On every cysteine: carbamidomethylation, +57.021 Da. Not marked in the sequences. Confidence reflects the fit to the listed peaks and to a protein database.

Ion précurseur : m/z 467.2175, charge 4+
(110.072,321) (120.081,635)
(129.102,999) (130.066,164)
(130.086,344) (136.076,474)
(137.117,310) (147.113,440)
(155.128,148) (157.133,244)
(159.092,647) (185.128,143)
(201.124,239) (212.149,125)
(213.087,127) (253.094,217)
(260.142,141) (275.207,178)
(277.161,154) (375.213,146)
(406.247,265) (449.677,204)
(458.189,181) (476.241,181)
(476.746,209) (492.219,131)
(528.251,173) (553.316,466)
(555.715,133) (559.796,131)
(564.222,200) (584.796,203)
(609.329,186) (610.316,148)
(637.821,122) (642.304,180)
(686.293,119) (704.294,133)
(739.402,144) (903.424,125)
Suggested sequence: NDGHYRGDPN[+0.9840]WFMKK - good, 90%
Modified residues: deamidation on N10 | Calculated monoisotopic mass: 1864.8315 Da | Precursor error: +5.0 ppm | From protein: Transgelin (TAGLN, Q01995) | Order not fixed by the main ion series: N1-D8, P9-N10
Identified fragments:
immonium H: 110.072
immonium F: 120.081
y1-H2O: 129.102
y1-NH3: 130.086
immonium Y: 136.076
y1: 147.113
immonium W: 159.092
internal-DP: 213.087
internal-MK: 260.142
y2: 275.207
y4^2: 277.161
y3: 406.247
b8-NH3^2: 449.677
b8^2: 458.189
y7^2: 476.241
y7^2 M+1: 476.746
internal-YRGD: 492.219
y4: 553.316
b10-NH3^2: 555.715
y5: 739.402

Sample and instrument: Sample from Homo sapiens. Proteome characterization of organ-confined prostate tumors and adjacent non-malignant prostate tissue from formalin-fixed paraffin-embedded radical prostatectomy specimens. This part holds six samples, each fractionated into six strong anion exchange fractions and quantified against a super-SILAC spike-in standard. Recorded for this sample: material: prostate tissue, FFPE radical prostatectomy; extract: whole cell protein extract, FASP digest; method: super-SILAC spike-in, SAX fractionation, Q Exactive. The sample was digested using trypsin. MS2 fragmentation method: HCD.